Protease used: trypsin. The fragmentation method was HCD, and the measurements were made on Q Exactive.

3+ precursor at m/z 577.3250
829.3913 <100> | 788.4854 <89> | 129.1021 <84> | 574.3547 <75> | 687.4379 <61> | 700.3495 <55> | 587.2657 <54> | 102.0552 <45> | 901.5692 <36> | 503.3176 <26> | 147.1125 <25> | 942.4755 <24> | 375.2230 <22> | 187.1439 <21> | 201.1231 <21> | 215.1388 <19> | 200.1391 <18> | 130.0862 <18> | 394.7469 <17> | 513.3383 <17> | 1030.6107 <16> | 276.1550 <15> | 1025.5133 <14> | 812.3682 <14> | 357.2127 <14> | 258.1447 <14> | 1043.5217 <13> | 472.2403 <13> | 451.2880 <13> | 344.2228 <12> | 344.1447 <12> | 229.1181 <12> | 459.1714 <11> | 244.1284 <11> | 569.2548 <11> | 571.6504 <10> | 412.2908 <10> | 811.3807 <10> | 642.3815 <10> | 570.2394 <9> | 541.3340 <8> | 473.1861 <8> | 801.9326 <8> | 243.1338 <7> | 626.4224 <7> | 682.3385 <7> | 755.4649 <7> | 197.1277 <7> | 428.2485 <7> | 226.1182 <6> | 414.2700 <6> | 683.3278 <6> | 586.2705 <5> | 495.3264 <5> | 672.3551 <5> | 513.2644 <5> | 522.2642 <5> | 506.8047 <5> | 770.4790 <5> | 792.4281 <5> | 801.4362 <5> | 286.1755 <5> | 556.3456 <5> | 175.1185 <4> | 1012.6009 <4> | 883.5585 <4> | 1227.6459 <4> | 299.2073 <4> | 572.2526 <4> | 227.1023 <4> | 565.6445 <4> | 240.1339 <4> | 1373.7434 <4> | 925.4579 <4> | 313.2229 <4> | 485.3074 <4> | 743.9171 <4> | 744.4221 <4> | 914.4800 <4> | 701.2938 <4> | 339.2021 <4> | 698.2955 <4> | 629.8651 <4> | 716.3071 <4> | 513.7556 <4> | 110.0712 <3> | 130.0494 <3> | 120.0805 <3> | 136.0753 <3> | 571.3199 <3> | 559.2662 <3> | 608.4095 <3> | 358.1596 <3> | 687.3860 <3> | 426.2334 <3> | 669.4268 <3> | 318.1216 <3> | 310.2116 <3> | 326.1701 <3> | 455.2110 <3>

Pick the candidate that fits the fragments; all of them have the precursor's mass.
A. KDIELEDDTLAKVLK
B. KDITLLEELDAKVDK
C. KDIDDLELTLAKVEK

C, namely KDIDDLELTLAKVEK. b and y ion matches: 8 for A, 9 for B and 27 for C.

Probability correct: 0.99
Matched peaks: 829.3913 (b7) | 788.4854 (y7) | 129.1021 (y1-H2O) | 574.3547 (y5) | 687.4379 (y6) | 700.3495 (b6) | 587.2657 (b5) | 102.0552 (imm. E) | 901.5692 (y8) | 503.3176 (y4) | 147.1125 (y1) | 942.4755 (b8) | 375.2230 (y3) | 187.1439 (internal-LT-CO) | 201.1231 (internal-DI-CO) | 215.1388 (internal-LT) | 200.1391 (internal-AK) | 130.0862 (y1-NH3) | 394.7469 (y7²⁺) | 1030.6107 (y9) | 276.1550 (y2) | 1025.5133 (b9-H2O) | 812.3682 (b7-NH3) | 357.2127 (b3) | 258.1447 (y2-H2O) | 1043.5217 (b9) | 472.2403 (b4) | 451.2880 (y8²⁺) | 344.2228 (y6²⁺) | 344.1447 (internal-DID) | 229.1181 (internal-DI) | 459.1714 (internal-DIDD) | 244.1284 (b2) | 569.2548 (b5-H2O) | 571.6504 (prec-NH3³⁺) | 412.2908 (internal-LAKV) | 811.3807 (b7-H2O) | 570.2394 (b5-NH3) | 473.1861 (internal-DDLE) | 801.9326 (y14²⁺+i) | 243.1338 (internal-LE) | 682.3385 (b6-H2O) | 197.1277 (internal-LT-H2O) | 428.2485 (internal-AKVE) | 226.1182 (b2-H2O) | 414.2700 (internal-TLAK) | 683.3278 (b6-NH3) | 672.3551 (a6) | 513.2644 (b9-H2O²⁺) | 522.2642 (b9²⁺) | 506.8047 (y9-H2O²⁺) | 770.4790 (y7-H2O) | 792.4281 (b14²⁺) | 801.4362 (y14²⁺) | 286.1755 (internal-TLA) | 556.3456 (y5-H2O) | 1012.6009 (y9-H2O) | 883.5585 (y8-H2O) | 1227.6459 (b11) | 299.2073 (internal-AKV) | 227.1023 (b2-NH3) | 1373.7434 (y12) | 925.4579 (b8-NH3) | 313.2229 (internal-LAK) | 485.3074 (y4-H2O) | 743.9171 (y13²⁺) | 744.4221 (y13²⁺+i) | 914.4800 (a8) | 339.2021 (b3-H2O) | 629.8651 (y11²⁺) | 513.7556 (b9-NH3²⁺) | 571.3199 (prec-H2O³⁺) | 358.1596 (internal-DLE) | 669.4268 (y6-H2O) | 455.2110 (b4-NH3)